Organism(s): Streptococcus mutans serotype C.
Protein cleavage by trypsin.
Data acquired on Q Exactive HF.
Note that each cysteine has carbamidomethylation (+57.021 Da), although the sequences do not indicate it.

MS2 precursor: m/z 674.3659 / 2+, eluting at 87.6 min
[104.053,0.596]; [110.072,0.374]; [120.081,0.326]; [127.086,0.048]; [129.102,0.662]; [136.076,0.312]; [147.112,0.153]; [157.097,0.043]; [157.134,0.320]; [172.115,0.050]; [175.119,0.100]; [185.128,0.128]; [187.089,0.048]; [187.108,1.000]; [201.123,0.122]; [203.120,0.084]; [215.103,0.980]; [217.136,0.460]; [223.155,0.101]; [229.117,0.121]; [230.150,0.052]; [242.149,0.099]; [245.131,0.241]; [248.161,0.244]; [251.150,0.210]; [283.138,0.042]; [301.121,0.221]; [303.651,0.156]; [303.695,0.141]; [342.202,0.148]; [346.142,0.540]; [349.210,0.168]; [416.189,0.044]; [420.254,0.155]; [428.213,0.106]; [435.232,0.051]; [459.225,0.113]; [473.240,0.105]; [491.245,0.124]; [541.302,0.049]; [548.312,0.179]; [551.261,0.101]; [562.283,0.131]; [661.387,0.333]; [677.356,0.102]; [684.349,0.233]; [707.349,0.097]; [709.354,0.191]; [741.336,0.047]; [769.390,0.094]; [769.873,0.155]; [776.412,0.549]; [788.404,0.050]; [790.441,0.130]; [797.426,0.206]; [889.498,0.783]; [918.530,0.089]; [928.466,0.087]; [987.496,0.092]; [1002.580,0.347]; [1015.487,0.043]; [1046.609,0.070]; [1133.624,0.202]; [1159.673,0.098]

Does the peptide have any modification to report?
No.

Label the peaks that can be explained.
104.05 [imm M], 129.10 [y1-H2O], 147.11 [y1], 187.11 [a2], 201.12 [int(LD-CO)], 215.10 [b2], 217.14 [int(ML-CO)], 229.12 [int(LD)], 230.15 [y2-H2O], 242.15 [int(LQ)], 245.13 [int(ML)], 248.16 [y2], 342.20 [int(LLD)], 346.14 [b3], 349.21 [y3], 428.21 [int(DLQA)], 459.23 [b4], 473.24 [int(MLLD)], 661.39 [y6], 776.41 [y7], 889.50 [y8], 1002.58 [y9], 1133.62 [y10]

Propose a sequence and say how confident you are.
DVMLLDLQATTK, 99%

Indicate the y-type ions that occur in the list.
y1, y2, y3, y6, y7, y8, y9 and y10.